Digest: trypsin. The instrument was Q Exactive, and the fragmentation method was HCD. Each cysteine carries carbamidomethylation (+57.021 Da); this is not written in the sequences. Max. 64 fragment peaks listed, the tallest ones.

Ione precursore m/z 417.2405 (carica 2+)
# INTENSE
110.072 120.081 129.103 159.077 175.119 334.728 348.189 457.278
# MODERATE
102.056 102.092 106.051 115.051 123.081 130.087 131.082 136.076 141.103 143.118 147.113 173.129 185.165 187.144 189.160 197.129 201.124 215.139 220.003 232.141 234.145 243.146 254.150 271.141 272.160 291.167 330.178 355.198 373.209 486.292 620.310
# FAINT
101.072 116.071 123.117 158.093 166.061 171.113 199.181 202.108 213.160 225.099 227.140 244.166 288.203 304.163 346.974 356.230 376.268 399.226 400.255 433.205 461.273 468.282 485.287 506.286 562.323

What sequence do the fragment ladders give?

For precursor m/z 417.2405 and charge 2+: neutral mass 832.466 Da.

y series, read from the C-terminus, beginning at water plus a proton (19.018):
y1 106.051: +87.033 = S
y ion 348.189: +242.138 = maybe E + L/I, or K + N; order not shown
y ion 461.273: +113.084 = L/I
y ion 562.323: +101.050 = T
Gap between the last y ion and the whole peptide (MH+): 271.15 = a stretch that the mass alone does not identify

The b-ion series, read from the N-terminus, with a start of 1.007 (one proton):
b2 159.077: +158.070 = maybe A + S, or G + T; order not shown
b3 272.160: +113.083 = L/I
b4 373.209: +101.049 = T
b5 486.292: +113.083 = L/I
Last b ion to whole peptide (MH+, less water): 329.17 = a stretch that the mass alone does not identify

Partial sequence: [158.070]LTL[242.138]S. L is written for L/I.

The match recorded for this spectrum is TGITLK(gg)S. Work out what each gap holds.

158.070 = TG (calculated 158.069)
242.138 = K(gg) (calculated 242.138)
Peptide mass: 832.465 Da (calculated).

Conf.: 0.99
Fragment matches:
y1: 106.051
y2: 348.189
y3: 461.273
y4: 562.323
b2: 159.077
b3: 272.160
b4: 373.209
b5: 486.292
y2-H2O: 330.178
b3-H2O: 254.150
b4-H2O: 355.198
b5-H2O: 468.282
a2: 131.082
a3: 244.166
internal TLK(gg): 457.278